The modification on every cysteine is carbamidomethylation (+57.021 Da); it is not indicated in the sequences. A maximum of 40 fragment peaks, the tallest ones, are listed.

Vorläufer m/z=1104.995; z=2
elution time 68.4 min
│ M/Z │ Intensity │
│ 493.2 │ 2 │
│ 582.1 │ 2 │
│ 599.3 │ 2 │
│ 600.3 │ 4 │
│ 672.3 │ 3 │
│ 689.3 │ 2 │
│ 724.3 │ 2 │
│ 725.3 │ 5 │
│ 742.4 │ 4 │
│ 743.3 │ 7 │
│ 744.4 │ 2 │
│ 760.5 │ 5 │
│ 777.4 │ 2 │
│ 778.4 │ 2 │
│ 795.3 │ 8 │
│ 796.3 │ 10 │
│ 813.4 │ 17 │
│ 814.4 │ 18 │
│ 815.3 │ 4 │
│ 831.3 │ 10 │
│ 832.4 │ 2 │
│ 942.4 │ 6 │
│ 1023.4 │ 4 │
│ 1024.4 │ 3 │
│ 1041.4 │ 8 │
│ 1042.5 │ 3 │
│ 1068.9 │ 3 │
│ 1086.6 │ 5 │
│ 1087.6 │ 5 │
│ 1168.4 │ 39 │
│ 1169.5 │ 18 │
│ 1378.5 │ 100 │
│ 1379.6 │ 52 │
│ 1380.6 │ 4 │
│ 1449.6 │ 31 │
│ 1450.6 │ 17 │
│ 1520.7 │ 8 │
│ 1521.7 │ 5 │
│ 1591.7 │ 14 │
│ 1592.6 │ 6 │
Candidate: NTESSVAAAPLPEGYNDGCTR, probability 90%
Elemental formula: C90H141N27O36S
Theoretical neutral mass: 2207.9753 Da
Backbone bonds with an ion: 7 of 20
Measured neutral mass: 2207.975 Da
Peak labels:
493.2 → y4
600.3 → b6-18
672.3 → b7-17
689.3 → b7
725.3 → y13(2+)
742.4 → b8-18
743.3 → b8-17
744.4 → b8-17 M+1
796.3 → y15(2+)
813.4 → b9-18
814.4 → b9-17
815.3 → b9-17 M+1
831.3 → b9
832.4 → b9 M+1
942.4 → y8
1023.4 → b11-18
1041.4 → b11
1042.5 → b11 M+1
1168.4 → y10
1169.5 → y10 M+1
1378.5 → y12
1379.6 → y12 M+1
1449.6 → y13
1450.6 → y13 M+1
1520.7 → y14
1521.7 → y14 M+1
1591.7 → y15
1592.6 → y15 M+1

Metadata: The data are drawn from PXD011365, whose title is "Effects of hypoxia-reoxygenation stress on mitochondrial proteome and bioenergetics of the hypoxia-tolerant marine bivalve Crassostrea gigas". Source species: Magallana gigas. The sample: material: gill mitochondria; extract: phosphoprotein-enriched mitochondrial proteins. Digestion was done with trypsin. Ion dissociation was performed by CID. Fragment tolerance: 0.5 m/z.